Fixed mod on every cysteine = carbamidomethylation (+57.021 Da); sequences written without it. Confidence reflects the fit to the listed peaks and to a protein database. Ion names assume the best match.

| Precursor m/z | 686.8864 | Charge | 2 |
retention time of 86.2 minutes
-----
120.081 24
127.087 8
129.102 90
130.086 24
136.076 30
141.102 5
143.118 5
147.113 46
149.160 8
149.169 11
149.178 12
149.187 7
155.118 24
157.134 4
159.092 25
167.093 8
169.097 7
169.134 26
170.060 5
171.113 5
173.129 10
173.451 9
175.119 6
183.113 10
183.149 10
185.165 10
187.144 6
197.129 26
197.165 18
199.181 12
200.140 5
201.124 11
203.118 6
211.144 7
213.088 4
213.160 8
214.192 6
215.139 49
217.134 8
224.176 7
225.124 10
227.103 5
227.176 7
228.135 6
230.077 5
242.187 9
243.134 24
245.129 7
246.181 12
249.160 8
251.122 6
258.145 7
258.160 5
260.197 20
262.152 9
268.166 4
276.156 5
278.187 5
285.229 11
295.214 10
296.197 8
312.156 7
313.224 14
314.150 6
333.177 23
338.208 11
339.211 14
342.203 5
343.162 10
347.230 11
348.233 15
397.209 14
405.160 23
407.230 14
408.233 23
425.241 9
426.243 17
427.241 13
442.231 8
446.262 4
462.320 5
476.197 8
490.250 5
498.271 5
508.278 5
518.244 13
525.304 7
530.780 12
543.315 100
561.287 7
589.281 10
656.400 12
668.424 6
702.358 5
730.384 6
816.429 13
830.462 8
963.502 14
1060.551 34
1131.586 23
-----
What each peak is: {"147.113": "y1", "276.156": "y2", "333.177": "y3", "446.262": "y4", "543.315": "y5", "656.400": "y6", "816.429": "y7", "963.502": "y8", "1060.551": "y9", "530.780": "y9++", "1131.586": "y10", "242.187": "b2", "313.224": "b3", "830.462": "b7", "129.102": "y1-H2O", "130.086": "y1-NH3", "258.145": "y2-H2O", "525.304": "y5-H2O", "224.176": "b2-H2O", "295.214": "b3-H2O", "296.197": "b3-NH3", "214.192": "a2", "285.229": "a3", "268.166": "int. PIG", "397.209": "int. PIGE", "405.160": "int. PFC", "476.197": "int. APFC", "518.244": "int. PFCI", "120.081": "immonium F"}
Match: KIAPFCIPIGEK (confidence 0.99)
Mods: only the fixed ones | Molecular formula: C64H105N15O16S | Calculated mass: 1371.7584 Da | Precursor error: -0.1 ppm | Share of listed intensity explained: 43% | Observed mass: 1371.758 Da

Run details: The analysed material came from Fusobacterium nucleatum subsp. nucleatum ATCC 23726. Sample conditions: strain: ATCC 23726; material: cells; genome: NZ_CP028109.1. The protease here was trypsin. Peptides were fragmented with HCD and the spectra were recorded on Orbitrap Fusion.